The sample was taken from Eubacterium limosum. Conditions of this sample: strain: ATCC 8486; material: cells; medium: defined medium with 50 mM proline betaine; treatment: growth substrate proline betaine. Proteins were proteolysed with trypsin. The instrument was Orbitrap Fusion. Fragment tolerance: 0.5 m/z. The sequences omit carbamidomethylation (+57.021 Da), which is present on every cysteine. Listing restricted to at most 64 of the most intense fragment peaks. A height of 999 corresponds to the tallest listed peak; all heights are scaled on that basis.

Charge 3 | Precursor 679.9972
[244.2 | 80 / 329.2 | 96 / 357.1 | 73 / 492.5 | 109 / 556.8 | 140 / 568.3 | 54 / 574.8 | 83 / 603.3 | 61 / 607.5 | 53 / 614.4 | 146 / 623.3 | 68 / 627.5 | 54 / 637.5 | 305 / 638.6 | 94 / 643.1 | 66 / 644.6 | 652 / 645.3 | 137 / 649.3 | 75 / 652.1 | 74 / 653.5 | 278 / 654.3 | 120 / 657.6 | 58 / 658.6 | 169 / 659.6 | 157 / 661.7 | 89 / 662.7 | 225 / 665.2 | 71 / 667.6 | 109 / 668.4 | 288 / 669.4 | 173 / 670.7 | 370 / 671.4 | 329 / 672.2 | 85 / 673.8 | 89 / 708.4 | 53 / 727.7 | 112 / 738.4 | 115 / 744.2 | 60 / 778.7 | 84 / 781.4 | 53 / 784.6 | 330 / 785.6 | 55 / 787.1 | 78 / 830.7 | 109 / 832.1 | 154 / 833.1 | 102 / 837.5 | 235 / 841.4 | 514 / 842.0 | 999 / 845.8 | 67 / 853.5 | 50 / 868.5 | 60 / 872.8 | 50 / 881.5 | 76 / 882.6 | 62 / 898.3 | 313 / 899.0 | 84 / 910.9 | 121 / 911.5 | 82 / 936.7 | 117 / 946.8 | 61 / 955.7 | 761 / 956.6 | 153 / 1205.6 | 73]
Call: GADINNILDFEKDYPDAK [99%]
Modified residues: none
Elemental formula: C90H136N22O32
Error: +0.3 ppm
Share of listed intensity explained: 34%
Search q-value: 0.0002
From protein: ATP-dependent DNA helicase (pcrA, A0AAC9QUP8)
Protein's organism: Eubacterium limosum
Neutral mass: 2036.970 Da
Peak labels: 955.7 [y16^2] | 841.4 [y14^2] | 670.7 [y11^2] | 784.6 [y13^2] | 898.3 [y15^2] | 637.5 [y16^3] | 614.4 [y10^2] | 556.8 [y9^2] | 910.9 [b16^2] | 727.7 [y12^2] | 329.2 [a4] | 244.2 [b3] | 357.1 [b4] | 568.3 [b6-NH3] | 708.4 [y6] | 853.5 [b15^2]